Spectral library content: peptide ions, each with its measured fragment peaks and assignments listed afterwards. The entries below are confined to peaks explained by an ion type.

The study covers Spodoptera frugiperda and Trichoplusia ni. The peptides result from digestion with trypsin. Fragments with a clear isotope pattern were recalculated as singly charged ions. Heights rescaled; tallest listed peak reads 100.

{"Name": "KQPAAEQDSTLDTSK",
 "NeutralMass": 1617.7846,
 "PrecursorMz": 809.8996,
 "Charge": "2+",
 "mz": [1618.79,1472.69,1362.64,1344.63,1265.59,1194.55,1123.51,1105.50,994.47,977.44,976.46,866.41,848.40,751.38,733.37,664.35,612.26,563.30,497.24,450.22,369.18,335.19,272.12,257.16,240.13,239.15,234.14,216.13,201.09,169.10,147.11,143.08,141.10,130.09,129.10],
 "rel": [6,10,67,9,7,12,8,3,7,6,2,12,2,14,2,4,8,5,5,10,8,16,2,21,46,44,12,3,3,15,10,2,10,5,100],
 "ann": ["parent","b14","y13","y13-H2O","y12","y11","y10","y10-H2O","y9","y9-NH3","y9-H2O","y8","y8-H2O","y7","y7-H2O","y6","internal-PAAEQD","y5","internal-PAAEQ","y4","internal-PAAE","y3","internal-AAE","b2","b2-NH3","b2-H2O","y2","y2-H2O","internal-AE","internal-PA","y1","internal-AA","internal-PA-CO","y1-NH3","y1-H2O"]}
Probability: 0.99